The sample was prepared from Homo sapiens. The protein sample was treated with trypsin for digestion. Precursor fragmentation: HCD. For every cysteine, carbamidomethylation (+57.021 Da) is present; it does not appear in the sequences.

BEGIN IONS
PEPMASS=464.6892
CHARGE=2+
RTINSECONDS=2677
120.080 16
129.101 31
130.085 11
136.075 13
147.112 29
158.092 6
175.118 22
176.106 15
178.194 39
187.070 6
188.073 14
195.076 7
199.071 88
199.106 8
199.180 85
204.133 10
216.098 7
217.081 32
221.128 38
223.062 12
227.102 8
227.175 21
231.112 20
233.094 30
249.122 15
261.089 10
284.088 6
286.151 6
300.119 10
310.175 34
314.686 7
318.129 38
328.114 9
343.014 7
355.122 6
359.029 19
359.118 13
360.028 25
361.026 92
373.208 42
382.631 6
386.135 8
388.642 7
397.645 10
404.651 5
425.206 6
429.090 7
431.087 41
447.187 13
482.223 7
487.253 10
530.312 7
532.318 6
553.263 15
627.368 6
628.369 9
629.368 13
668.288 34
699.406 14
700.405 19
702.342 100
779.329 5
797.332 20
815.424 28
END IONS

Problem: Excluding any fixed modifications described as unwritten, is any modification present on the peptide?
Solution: No, none to report.

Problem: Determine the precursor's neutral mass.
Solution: M = (m/z − 1.00728) × 2 = 927.364 Da.

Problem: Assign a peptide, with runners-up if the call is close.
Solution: MEDAGDYK
Confidence: 99%

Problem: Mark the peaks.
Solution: 310.175 -> y2 | 668.288 -> y6 | 129.101 -> y1-H2O | 233.094 -> a2 | 147.112 -> y1 | 797.332 -> y7 | 553.263 -> y5 | 136.075 -> Y immonium | 130.085 -> y1-NH3 | 261.089 -> b2 | 482.223 -> y4 | 425.206 -> y3 | 779.329 -> y7-H2O